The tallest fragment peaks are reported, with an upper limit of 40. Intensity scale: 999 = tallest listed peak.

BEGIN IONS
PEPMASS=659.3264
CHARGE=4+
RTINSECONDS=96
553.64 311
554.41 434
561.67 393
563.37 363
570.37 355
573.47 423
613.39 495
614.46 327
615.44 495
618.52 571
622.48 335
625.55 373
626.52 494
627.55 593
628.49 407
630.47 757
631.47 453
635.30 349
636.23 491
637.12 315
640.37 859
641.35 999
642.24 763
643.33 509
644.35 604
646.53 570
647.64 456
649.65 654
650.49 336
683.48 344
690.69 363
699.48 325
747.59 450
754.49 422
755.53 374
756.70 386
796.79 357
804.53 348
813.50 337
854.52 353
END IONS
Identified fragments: y12++ 563.37; y6 573.47; y7 630.47; y16++ 813.50
Proposed sequence: AH(ox)DINLTDLLEEEVDPALGNGGLGR
Assignment confidence: 20%
Next best: AHDINLTDLLEEEVDP(ox)ALGNGGLGR (confidence 15%)
Measured neutral mass: 2633.276 Da

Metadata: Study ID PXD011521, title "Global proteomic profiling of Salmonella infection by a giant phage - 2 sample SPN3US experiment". The digesting enzyme was trypsin. Spectra were acquired on LTQ Orbitrap Velos. Fragment m/z values are accurate only to about 0.5.